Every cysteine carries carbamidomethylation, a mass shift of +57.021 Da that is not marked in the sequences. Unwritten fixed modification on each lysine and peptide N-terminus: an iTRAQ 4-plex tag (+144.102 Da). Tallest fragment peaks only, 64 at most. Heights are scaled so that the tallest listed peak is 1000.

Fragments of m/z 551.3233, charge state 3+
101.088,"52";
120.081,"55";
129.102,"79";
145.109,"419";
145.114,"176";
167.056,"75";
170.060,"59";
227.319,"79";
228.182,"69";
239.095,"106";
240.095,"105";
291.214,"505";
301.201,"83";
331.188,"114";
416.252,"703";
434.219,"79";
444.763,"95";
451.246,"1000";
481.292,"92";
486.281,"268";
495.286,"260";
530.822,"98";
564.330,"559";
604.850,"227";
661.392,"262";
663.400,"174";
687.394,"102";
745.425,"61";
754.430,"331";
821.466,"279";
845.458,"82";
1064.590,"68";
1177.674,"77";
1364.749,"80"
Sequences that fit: {"WLKDGTVLCK": "confident, 99%"}
Monoisotopic mass: 1650.9493 Da
Intensity explained: 72%
Bonds covered: 8 of 9
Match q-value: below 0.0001
Protein: Transgelin-2 (Tagln2, Q9WVA4)
Taxon: Mus musculus
Neutral mass: 1650.948 Da
Fragment annotation: 291.214: y1+, 451.246: y2+, 564.330: y3+, 663.400: y4+, 821.466: y6+, 604.850: y8++, 661.392: y9++, 331.188: b1+, 416.252: b4++, 444.763: b5++, 495.286: b6++, 434.219: y2-NH3+, 486.281: b6-H2O++, 145.109: cleaved tag

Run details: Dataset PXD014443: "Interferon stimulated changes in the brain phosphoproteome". Origin (species): Mus musculus. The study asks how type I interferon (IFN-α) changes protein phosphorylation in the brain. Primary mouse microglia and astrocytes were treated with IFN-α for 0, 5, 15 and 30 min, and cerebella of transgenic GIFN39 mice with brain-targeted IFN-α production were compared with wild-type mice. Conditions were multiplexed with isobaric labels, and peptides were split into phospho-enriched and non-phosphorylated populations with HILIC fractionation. Digestion was done with trypsin. The data come from Q Exactive.